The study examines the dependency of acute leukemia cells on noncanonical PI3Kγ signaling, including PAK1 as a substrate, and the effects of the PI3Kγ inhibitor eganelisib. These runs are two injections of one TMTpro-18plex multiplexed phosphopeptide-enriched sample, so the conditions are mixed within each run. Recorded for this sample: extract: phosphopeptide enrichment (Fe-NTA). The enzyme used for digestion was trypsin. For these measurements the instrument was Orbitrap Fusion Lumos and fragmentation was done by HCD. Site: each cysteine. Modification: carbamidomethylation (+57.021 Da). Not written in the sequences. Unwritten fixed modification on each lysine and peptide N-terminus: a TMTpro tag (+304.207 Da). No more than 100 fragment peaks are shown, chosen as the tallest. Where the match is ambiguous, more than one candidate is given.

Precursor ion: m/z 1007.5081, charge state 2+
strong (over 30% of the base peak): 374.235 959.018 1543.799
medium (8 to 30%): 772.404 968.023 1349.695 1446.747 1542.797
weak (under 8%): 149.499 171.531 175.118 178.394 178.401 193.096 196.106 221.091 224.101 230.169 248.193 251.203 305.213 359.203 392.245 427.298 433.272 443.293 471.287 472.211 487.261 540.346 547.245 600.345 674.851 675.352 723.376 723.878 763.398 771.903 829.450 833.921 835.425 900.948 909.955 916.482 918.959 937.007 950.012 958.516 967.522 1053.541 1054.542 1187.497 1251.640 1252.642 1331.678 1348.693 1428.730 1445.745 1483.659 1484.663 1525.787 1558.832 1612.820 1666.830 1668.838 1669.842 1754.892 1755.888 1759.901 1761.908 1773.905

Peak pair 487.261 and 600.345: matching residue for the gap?
Measured gap 113.084 versus residue mass 113.084: a match to leucine or isoleucine (L/I).

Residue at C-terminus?
Residue: arginine (R).

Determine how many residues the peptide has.
Residues: 16.

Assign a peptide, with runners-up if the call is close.
S(ph)PPPPTHSTQLGAPSR 0.99

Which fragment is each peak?
175.118 y1, 305.213 cleaved tag, 359.203 y3, 471.287 b2-H3PO4, 472.211 b1, 487.261 y5, 600.345 y6, 674.851 y13 2+, 723.376 y14 2+, 771.903 y15 2+, 829.450 y8, 916.482 y9, 958.516 precursor-H3PO4 2+, 1053.541 y10, 1054.542 y10 isotope, 1251.640 y12, 1331.678 y13-NH3, 1348.693 y13, 1428.730 y14-NH3, 1445.745 y14, 1542.797 y15